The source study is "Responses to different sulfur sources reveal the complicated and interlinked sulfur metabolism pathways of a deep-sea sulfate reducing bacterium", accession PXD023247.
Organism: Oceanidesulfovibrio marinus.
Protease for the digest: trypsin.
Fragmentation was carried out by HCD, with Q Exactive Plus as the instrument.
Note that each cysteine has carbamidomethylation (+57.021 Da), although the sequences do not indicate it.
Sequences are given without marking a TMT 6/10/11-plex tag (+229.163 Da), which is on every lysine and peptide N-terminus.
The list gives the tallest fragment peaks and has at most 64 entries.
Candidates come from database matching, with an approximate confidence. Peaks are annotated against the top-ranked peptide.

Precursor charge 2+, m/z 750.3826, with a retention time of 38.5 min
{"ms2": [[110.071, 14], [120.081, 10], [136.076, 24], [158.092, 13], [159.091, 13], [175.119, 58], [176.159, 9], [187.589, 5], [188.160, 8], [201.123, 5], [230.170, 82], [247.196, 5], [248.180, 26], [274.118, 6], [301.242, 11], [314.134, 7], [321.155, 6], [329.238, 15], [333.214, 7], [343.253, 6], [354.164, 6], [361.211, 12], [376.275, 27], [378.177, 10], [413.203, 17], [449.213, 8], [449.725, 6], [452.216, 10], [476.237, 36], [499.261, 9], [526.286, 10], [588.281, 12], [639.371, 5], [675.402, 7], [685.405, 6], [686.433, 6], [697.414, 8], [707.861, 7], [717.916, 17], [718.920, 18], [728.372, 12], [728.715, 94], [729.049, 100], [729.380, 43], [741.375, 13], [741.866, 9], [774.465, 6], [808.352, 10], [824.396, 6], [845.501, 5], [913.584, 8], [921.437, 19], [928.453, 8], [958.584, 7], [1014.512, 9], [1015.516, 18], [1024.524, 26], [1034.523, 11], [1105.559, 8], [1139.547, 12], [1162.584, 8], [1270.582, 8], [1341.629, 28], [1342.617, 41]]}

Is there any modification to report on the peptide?
No, none to report.

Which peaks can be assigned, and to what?
mz,ion
175.119,y1
1024.524,y9
1139.547,y10
361.211,b1
476.237,b2
808.352,b5
921.437,b6
1034.523,b7
1105.559,b8
1162.584,b9
158.092,y1-NH3
321.155,y2-NH3
378.177,y3-NH3
449.213,y4-NH3
333.214,a1
741.375,parent-H2O++
741.866,parent-NH3++
136.076,Imm-Y
230.170,tag ion

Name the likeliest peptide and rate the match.
MDCATLLAGYR (confidence 99%)

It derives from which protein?
B12-binding domain-containing radical SAM protein (DQK91_16255, A0A6P1ZDG2), residues 389 to 399; the same sequence is also encoded elsewhere (other genes: 1).

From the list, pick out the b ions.
b1, b2, b5, b6, b7, b8 and b9.

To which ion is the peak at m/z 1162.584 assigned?
m/z 1162.584 represents b9, namely the first 9 residues (MDCATLLAG), charge 1+.

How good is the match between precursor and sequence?
+2.1 ppm, based on a calculated m/z of 750.3810.